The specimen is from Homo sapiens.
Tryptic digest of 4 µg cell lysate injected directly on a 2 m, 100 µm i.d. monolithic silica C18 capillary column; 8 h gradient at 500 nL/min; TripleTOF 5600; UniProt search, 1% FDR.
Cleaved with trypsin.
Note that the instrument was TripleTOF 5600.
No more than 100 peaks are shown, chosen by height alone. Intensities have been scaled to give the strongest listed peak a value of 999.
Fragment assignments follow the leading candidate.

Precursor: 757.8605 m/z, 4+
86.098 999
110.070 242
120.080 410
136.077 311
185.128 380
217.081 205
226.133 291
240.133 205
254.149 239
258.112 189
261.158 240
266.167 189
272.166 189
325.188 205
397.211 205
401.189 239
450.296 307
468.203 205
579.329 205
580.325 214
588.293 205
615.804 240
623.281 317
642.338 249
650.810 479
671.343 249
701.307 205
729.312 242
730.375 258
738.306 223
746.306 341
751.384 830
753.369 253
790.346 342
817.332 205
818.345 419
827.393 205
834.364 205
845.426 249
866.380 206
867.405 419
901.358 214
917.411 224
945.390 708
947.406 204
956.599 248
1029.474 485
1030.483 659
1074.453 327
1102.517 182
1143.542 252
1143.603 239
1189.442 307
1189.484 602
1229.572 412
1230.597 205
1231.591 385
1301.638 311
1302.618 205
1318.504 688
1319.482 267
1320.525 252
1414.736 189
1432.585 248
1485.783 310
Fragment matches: 86.098 L/I immonium | 120.080 F immonium | 136.077 Y immonium | 217.081 b(2) | 579.329 y(4) | 650.810 y(11)++ | 746.306 b(6) | 751.384 y(6) | 753.369 precursor-H2O++++ | 817.332 b(7) | 945.390 b(8) | 1029.474 y(8) | 1074.453 b(9) | 1189.442 b(10) | 1229.572 y(10) | 1318.504 b(11)
What it could be:
#1 (ac)-SSEDREAQEDELLALASIYDGDEFRK (90%)
Precursor error: +6.1 ppm; Bond coverage: 12 of 25; Protein: E3 ubiquitin-protein ligase RNF14 (RNF14, Q9UBS8); Location: 2-27; Organism: Homo sapiens